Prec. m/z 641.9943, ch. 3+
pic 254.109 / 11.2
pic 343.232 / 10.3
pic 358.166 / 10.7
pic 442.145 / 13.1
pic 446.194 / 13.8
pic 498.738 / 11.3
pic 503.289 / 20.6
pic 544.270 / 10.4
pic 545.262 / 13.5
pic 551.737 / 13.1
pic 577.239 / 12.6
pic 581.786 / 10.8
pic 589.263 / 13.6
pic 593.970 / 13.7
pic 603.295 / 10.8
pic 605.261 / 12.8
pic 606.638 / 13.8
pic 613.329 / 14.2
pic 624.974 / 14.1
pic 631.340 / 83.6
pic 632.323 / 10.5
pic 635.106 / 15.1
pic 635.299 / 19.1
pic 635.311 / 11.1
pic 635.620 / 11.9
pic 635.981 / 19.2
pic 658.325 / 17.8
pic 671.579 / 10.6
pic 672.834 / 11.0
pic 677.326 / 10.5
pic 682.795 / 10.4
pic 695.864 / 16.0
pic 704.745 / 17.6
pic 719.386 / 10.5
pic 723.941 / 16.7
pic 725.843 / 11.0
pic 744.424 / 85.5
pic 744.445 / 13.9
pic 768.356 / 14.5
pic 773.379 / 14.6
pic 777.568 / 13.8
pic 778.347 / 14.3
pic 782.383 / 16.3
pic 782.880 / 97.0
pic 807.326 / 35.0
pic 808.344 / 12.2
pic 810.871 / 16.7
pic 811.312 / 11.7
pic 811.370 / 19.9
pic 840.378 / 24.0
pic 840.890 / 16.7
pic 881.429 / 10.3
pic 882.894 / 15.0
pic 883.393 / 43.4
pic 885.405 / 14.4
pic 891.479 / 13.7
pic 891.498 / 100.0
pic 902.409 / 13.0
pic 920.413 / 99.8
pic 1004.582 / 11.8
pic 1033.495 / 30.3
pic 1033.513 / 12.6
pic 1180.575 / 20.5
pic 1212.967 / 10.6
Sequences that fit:
* FEYHETILFLQDQLK 99%
Modifications: none
Chemical formula: C91H134N20O26
Precursor mass error: -8.7 ppm
Bonds covered: 7 of 14
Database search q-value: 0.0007
Protein match: ATP-dependent RNA helicase SrmB (NEF87_000481, A0ABY6HL95)
Identified fragments: 503.289 y4, 577.239 b4, 581.786 b9-H2O^2, 613.329 y5-H2O, 631.340 y5, 744.424 y6, 807.326 b6, 891.498 y7, 902.409 b7-H2O, 920.413 b7, 1004.582 y8, 1033.495 b8, 1180.575 b9

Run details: This sample is of Candidatus Lokiarchaeum ossiferum origin. Conditions of this sample: material: formaldehyde-crosslinked cell lysate; treatment: anti-Lokiactin antibody pull-down; extract: immunoprecipitation, on-bead digest. The peptides come from proteins digested with trypsin. Which instrument? timsTOF HT.